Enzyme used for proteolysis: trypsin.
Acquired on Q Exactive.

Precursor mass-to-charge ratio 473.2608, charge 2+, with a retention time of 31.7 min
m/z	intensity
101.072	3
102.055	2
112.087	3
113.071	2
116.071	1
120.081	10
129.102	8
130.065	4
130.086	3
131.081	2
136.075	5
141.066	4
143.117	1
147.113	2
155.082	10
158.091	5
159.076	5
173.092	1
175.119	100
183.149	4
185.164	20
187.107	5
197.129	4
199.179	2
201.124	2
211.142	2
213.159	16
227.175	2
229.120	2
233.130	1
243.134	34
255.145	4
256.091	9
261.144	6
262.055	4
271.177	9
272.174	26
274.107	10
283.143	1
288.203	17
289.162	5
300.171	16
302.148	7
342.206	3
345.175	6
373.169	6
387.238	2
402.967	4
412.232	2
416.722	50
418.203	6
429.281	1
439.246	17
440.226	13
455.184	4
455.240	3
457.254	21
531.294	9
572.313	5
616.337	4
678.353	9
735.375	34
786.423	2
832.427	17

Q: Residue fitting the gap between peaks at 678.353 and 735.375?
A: It works out to 57.022, which fits glycine (G) (residue mass 57.021).

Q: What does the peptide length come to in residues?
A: Residue count: 8.

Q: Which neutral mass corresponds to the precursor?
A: Result 944.507 Da; calc: (m/z − 1.00728) × 2.

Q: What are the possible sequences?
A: IPGFLENR (firm)

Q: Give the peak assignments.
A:
102.055 Imm-E
112.087 Imm-R-NH3
120.081 Imm-F
155.082 internal PG
158.091 y(1)-NH3+
175.119 y(1)+
183.149 a(2)+
211.142 b(2)+
243.134 internal LE
289.162 y(2)+
302.148 internal PGF
416.722 y(7)++
418.203 y(3)+
678.353 y(5)+
735.375 y(6)+
832.427 y(7)+